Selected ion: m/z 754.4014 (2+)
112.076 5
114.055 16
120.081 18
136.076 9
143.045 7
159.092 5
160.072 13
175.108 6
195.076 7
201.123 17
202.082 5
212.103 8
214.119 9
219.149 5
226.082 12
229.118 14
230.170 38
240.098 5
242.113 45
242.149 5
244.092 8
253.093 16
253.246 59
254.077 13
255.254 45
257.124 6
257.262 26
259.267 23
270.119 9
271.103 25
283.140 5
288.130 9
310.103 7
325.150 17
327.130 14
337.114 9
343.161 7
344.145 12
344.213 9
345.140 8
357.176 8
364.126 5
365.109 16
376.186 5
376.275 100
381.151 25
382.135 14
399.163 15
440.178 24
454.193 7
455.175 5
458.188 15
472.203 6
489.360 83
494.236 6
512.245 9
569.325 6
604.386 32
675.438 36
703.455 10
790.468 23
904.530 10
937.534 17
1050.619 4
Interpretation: [+42.0106]-AQTDLFDWLK[+229.1629]
Chance of being right: 99%
Other possibilities: none found
Mods: acetylation on the N-terminus and a TMT 6/10/11-plex tag on K10 | Formula: C68[13C]4H107N14[15N]O20 | Share of listed intensity explained: 46% | Cleavages seen: 9 of 9 | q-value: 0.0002 | From protein: lactoylglutathione lyase (KIW84_040171, A0A9D5AMM0) | Position in protein: 2-11 | Protein's organism: Pisum sativum | Neutral mass: 1506.788 Da | Order not shown by the fragments: none
Ion assignments: 114.055 (b1); 120.081 (immonium F); 159.092 (immonium W); 214.119 (a2); 230.170 (intact tag); 242.113 (b2); 325.150 (b3-H2O); 327.130 (internal-QTD-H2O); 343.161 (b3); 345.140 (internal-QTD); 376.186 (internal-DLF); 376.275 (y1); 440.178 (b4-H2O); 458.188 (b4); 489.360 (y2); 675.438 (y3); 790.468 (y4); 937.534 (y5); 1050.619 (y6)

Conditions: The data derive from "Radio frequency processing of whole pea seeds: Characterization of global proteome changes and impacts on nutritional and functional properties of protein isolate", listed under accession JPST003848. Sampled organism(s): Lathyrus oleraceus subsp. oleraceus. Sample conditions: material: seed protein isolate. The digestion used trypsin. Acquisition was done on Q Exactive.